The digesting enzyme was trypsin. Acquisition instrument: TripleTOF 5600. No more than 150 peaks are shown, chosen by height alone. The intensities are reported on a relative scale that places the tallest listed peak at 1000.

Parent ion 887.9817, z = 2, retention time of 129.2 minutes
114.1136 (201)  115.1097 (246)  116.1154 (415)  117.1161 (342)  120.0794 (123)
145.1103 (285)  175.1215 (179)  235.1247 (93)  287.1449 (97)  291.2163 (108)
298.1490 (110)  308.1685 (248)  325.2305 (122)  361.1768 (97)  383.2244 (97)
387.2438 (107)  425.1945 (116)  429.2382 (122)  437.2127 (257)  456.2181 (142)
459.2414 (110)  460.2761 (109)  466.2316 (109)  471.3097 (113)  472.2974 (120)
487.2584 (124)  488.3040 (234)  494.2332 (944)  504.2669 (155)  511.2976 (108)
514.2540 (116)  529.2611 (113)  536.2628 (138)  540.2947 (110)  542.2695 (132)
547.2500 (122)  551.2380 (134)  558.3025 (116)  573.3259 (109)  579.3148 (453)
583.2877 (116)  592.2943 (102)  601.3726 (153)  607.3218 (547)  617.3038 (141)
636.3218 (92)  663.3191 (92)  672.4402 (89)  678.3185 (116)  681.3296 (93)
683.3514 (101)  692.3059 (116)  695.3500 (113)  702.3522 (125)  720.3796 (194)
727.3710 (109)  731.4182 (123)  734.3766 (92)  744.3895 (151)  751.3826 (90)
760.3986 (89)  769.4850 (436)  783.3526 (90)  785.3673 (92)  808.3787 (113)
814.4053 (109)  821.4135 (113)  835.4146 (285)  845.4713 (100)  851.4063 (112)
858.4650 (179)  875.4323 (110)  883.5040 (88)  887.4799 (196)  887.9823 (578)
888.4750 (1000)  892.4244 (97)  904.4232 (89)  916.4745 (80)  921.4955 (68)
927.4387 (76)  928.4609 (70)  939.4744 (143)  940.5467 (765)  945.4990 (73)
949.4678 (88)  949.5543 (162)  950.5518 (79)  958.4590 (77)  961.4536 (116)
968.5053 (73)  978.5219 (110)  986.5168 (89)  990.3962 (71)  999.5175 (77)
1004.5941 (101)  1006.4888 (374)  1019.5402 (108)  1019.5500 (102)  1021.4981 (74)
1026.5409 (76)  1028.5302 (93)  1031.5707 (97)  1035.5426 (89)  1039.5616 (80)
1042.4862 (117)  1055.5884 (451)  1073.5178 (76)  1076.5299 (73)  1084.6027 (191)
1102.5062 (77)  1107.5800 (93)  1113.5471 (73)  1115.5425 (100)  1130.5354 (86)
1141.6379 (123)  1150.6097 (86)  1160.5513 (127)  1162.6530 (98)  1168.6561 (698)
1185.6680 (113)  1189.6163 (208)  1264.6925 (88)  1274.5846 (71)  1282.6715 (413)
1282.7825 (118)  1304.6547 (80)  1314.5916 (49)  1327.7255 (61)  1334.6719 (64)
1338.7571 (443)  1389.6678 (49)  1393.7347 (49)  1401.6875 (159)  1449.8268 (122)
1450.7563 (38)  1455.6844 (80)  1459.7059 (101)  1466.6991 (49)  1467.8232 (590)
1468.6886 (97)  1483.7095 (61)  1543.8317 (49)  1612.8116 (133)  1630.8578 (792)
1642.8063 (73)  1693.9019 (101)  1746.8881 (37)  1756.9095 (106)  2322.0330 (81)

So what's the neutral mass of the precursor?
1773.949 Da, calculated as (m/z − 1.00728) × 2.

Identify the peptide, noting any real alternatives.
[+144.1021]-YEGILDGNPAITVLR (near certain, 99%)

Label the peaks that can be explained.
494.2332 b3, 940.5467 y9, 1168.6561 y11, 1467.8232 y14, 887.9823 prec 2+, 607.3218 b4, 1055.5884 y10, 1338.7571 y13, 769.4850 y7, 116.1154 tag reporter, 1006.4888 b8, 117.1161 tag reporter, 835.4146 b6, 437.2127 b2, 308.1685 b1, 115.1097 tag reporter, 114.1136 tag reporter, 175.1215 y1, 1449.8268 y14-H2O, 466.2316 a3, 383.2244 internal-PAIT, 672.4402 y6, 1264.6925 y12-NH3, 1450.7563 y14-NH3